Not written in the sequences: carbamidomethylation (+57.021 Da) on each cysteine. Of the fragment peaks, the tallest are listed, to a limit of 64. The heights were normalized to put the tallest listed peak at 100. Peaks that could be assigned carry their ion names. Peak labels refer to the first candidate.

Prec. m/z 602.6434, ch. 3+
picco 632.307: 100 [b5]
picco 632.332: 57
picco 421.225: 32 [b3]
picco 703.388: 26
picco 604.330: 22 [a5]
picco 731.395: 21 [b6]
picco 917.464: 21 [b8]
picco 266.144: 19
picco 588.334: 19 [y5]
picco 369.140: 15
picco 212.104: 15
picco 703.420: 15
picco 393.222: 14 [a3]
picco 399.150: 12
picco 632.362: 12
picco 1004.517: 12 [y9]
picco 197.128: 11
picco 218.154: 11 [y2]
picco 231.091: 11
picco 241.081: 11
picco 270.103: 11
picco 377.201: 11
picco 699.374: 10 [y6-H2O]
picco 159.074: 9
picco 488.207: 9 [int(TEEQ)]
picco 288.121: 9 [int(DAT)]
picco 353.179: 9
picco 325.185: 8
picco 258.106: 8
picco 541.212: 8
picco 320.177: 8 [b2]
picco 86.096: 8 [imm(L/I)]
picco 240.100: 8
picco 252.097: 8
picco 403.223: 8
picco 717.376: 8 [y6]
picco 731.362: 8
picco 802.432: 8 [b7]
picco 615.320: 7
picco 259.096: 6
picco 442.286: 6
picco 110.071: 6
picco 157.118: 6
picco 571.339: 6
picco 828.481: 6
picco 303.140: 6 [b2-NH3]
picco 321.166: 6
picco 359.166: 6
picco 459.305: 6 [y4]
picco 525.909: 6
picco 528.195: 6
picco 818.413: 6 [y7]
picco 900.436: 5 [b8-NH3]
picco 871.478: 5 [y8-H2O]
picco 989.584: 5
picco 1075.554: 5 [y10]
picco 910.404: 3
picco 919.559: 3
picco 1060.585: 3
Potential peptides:
1. RYTPNVADATEEQIAK 0.99
Modifications: none; Chemical formula: C77H124N22O28; Calculated mass: 1804.8955 Da; Error: +7.1 ppm; Share of listed intensity explained: 47%; Bonds covered: 11 of 15; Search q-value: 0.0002; Neutral mass: 1804.908 Da; Order not fixed by the main ion series: R1-Y2, P4-N5, Q13-I14, A15-K16

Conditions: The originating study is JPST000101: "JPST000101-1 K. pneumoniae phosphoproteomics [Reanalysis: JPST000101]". The sample was taken from Klebsiella pneumoniae. Conditions of this sample: extract: phosphopeptide enrichment. Proteins were subjected to digestion with trypsin. The data come from TripleTOF 5600.